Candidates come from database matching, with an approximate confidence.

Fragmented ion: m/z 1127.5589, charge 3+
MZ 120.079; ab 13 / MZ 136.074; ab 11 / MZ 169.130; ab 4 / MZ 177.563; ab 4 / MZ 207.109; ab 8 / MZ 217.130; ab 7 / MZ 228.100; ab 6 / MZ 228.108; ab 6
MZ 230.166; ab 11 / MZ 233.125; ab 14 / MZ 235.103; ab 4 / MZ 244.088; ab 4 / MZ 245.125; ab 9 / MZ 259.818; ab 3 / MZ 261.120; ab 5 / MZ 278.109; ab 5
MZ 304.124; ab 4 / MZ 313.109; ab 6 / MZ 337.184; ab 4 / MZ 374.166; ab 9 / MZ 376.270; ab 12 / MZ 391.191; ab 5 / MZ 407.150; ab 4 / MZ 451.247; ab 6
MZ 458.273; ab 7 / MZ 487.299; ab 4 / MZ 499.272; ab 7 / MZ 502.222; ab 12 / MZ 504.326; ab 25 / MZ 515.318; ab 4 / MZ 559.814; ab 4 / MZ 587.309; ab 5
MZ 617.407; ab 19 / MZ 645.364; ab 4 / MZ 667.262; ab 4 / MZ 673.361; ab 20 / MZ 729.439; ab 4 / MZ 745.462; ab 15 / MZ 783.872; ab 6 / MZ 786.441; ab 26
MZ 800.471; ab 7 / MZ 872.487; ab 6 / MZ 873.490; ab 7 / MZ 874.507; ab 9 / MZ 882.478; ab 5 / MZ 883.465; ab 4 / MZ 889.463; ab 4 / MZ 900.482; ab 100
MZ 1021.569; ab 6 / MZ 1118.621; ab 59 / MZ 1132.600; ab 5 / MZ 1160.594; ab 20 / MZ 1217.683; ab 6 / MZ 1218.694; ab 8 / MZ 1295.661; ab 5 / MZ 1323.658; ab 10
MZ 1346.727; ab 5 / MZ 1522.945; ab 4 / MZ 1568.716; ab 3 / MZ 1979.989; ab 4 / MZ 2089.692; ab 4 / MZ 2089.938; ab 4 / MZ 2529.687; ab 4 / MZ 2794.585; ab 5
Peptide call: (tmt)-K(succ)NTLNPYYNESFSFEVPFEQIQK(tmt)
Est. probability: 0.90
Next best: none
Formula: C151[13C]8H232N32[15N]2O47 | Explained intensity: 85% | Cleavages seen: 17 of 22 | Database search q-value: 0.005 | Protein: Synaptotagmin-1 (Syt1, P46096) | Location: 332-354 | Precursor neutral mass: 3379.655 Da
Ion assignments:
MZ 120.079; ab 13; annotation imm. F / MZ 136.074; ab 11; annotation imm. Y / MZ 169.130; ab 4; annotation ? / MZ 177.563; ab 4; annotation ? / MZ 207.109; ab 8; annotation int SF-CO / MZ 217.130; ab 7; annotation int PF-CO / MZ 228.100; ab 6; annotation ? / MZ 228.108; ab 6; annotation ?
MZ 230.166; ab 11; annotation whole tag / MZ 233.125; ab 14; annotation int PY-CO / MZ 235.103; ab 4; annotation int SF / MZ 244.088; ab 4; annotation int NE / MZ 245.125; ab 9; annotation int PF / MZ 259.818; ab 3; annotation ? / MZ 261.120; ab 5; annotation int PY / MZ 278.109; ab 5; annotation int YN
MZ 304.124; ab 4; annotation ? / MZ 313.109; ab 6; annotation ? / MZ 337.184; ab 4; annotation b(3) 2+ / MZ 374.166; ab 9; annotation int PFE / MZ 376.270; ab 12; annotation y(1) / MZ 391.191; ab 5; annotation ? / MZ 407.150; ab 4; annotation int YNE / MZ 451.247; ab 6; annotation ?
MZ 458.273; ab 7; annotation b(1) / MZ 487.299; ab 4; annotation y(2)-NH3 / MZ 499.272; ab 7; annotation b(6) 2+ / MZ 502.222; ab 12; annotation int PFEQ / MZ 504.326; ab 25; annotation y(2) / MZ 515.318; ab 4; annotation ? / MZ 559.814; ab 4; annotation y(7) 2+ / MZ 587.309; ab 5; annotation ?
MZ 617.407; ab 19; annotation y(3) / MZ 645.364; ab 4; annotation a(3) / MZ 667.262; ab 4; annotation int PYYNE / MZ 673.361; ab 20; annotation b(3) / MZ 729.439; ab 4; annotation ? / MZ 745.462; ab 15; annotation y(4) / MZ 783.872; ab 6; annotation b(10) 2+ / MZ 786.441; ab 26; annotation b(4)
MZ 800.471; ab 7; annotation ? / MZ 872.487; ab 6; annotation a(5) / MZ 873.490; ab 7; annotation a(5) 13C / MZ 874.507; ab 9; annotation y(5) / MZ 882.478; ab 5; annotation b(5)-H2O / MZ 883.465; ab 4; annotation b(5)-NH3 / MZ 889.463; ab 4; annotation ? / MZ 900.482; ab 100; annotation b(5)
MZ 1021.569; ab 6; annotation y(6) / MZ 1118.621; ab 59; annotation y(7) / MZ 1132.600; ab 5; annotation a(7) / MZ 1160.594; ab 20; annotation b(7) / MZ 1217.683; ab 6; annotation y(8) / MZ 1218.694; ab 8; annotation y(8) 13C / MZ 1295.661; ab 5; annotation a(8) / MZ 1323.658; ab 10; annotation b(8)
MZ 1346.727; ab 5; annotation y(9) / MZ 1522.945; ab 4; annotation ? / MZ 1568.716; ab 3; annotation ? / MZ 1979.989; ab 4; annotation ? / MZ 2089.692; ab 4; annotation ? / MZ 2089.938; ab 4; annotation ? / MZ 2529.687; ab 4; annotation ? / MZ 2794.585; ab 5; annotation ?

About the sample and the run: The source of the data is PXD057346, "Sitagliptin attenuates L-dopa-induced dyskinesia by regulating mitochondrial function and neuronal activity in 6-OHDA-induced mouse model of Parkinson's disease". The sample is from Mus musculus. Sample details: run type: fraction series; material: striatum; mixed conditions: vehicle + L-dopa and sitagliptin + L-dopa; fraction: fraction 01. For digestion, trypsin was used. Precursors were fragmented using HCD; instrument: Orbitrap Exploris 240.